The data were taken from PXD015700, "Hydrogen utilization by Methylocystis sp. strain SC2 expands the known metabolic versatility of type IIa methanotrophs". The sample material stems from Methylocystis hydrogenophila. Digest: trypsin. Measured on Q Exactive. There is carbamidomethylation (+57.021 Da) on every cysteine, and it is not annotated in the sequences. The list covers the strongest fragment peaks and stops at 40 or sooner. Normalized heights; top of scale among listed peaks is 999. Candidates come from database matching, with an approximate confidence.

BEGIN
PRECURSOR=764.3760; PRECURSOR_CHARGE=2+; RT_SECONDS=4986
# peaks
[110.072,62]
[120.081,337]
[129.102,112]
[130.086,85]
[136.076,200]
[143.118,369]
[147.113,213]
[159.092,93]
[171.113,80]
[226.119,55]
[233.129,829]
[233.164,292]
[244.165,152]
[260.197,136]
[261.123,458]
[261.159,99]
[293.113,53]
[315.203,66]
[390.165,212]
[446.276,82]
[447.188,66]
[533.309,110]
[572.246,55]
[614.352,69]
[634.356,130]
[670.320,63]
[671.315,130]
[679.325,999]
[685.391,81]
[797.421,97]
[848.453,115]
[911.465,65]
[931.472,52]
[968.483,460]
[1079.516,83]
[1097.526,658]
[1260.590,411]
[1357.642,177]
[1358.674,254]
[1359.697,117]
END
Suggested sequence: GIPYEGNYTSWLK [near certain]
Chemical formula: C72H102N16O21 | Calculated monoisotopic mass: 1526.7405 Da | Share of listed intensity explained: 76%
Assigned peaks: {"y11^2+": 679.33, "PY-CO internal": 233.13, "y9": 1097.53, "y8": 968.48, "PY internal": 261.12, "y10": 1260.59, "a2": 143.12, "y1": 147.11, "PYE internal": 390.17, "Imm-Y": 136.08, "y11": 1357.64, "y2": 260.20, "y5": 634.36, "y1-H2O": 129.10, "y4": 533.31, "y6": 797.42, "Imm-W": 159.09, "y1-NH3": 130.09, "y9-H2O": 1079.52, "y3": 446.28, "b2": 171.11, "PYEG internal": 447.19, "y7": 911.47, "y11-H2O^2+": 670.32, "YE internal": 293.11}
Likely interfering peptide: LFTEGFHVPQGEVYAAVEAPK (3+, m/z 763.72): y2 244.17, b2 261.16, y3 315.20, y6 614.35, y7 685.39, y8 848.45, b8 931.47